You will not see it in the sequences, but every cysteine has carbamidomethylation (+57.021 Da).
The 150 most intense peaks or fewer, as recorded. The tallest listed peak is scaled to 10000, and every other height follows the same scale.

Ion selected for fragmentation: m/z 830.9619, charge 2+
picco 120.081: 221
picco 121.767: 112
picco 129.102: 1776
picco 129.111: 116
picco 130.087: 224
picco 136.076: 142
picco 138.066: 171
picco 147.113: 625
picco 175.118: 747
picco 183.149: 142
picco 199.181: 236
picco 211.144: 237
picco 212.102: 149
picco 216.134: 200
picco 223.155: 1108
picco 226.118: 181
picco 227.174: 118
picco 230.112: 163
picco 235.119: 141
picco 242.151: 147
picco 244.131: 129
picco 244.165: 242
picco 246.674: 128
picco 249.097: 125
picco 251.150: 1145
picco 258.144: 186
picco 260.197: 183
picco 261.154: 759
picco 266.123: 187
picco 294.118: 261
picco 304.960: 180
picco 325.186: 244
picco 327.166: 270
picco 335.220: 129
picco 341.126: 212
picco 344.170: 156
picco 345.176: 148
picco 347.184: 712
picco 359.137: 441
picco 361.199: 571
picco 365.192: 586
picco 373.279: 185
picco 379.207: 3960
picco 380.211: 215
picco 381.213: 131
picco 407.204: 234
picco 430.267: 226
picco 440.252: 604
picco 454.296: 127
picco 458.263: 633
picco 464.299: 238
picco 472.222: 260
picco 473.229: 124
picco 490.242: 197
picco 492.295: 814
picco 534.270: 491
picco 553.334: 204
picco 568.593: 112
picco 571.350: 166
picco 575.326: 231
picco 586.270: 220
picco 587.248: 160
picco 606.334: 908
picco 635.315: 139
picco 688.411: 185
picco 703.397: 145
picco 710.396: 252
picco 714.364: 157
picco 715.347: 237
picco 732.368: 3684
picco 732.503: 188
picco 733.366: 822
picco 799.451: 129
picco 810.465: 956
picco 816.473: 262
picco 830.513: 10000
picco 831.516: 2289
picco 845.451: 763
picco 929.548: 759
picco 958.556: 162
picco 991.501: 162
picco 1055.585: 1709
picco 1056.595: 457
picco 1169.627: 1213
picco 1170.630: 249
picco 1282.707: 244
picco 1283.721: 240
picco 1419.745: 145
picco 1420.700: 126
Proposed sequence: LQHINPLLPTCLNK
Confidence: very high, 99%
Modified residues: only the fixed ones
Elemental formula: C74H125N21O20S
Calculated monoisotopic mass: 1659.9130 Da
Share of listed intensity explained: 55%
Bonds covered: 11 of 13
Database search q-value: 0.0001
Protein's organism: Mus musculus
Measured neutral mass: 1659.909 Da
Order taken from the database: L1-Q2, C11-L12
Peaks accounted for: y1-H2O+ = 129.102; y1-NH3+ = 130.087; y1+ = 147.113; PL-CO internal = 183.149; LL-CO internal = 199.181; PL internal = 211.144; NP internal = 212.102; HI-CO internal = 223.155; LL internal = 227.174; b2+ = 242.151; y2-NH3+ = 244.131; HI internal = 251.150; y2+ = 261.154; QH internal = 266.123; INP internal = 325.186; PTC-H2O internal = 341.126; PTC internal = 359.137; b3-H2O+ = 361.199; HIN internal = 365.192; b3+ = 379.207; b3+ isotope = 380.211; a4+ = 464.299; LPTC internal = 472.222; LPTC internal isotope = 473.229; b4+ = 492.295; y4+ = 534.270; b5+ = 606.334; y5+ = 635.315; b6+ = 703.397; y12++ = 710.396; y6-H2O+ = 714.364; y6-NH3+ = 715.347; y6+ = 732.368; y6+ isotope = 733.366; b7-NH3+ = 799.451; b7+ = 816.473; y7+ = 845.451; b8+ = 929.548; y9+ = 1055.585; y9+ isotope = 1056.595; y10+ = 1169.627; y10+ isotope = 1170.630; y11+ = 1282.707; y11+ isotope = 1283.721

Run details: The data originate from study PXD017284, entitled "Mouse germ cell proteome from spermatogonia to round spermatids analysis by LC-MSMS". Sample from Mus musculus. Recorded for this sample: material: male germ cells; fraction: fraction 5. The proteins underwent trypsin digestion. Measured on Q Exactive HF (HCD).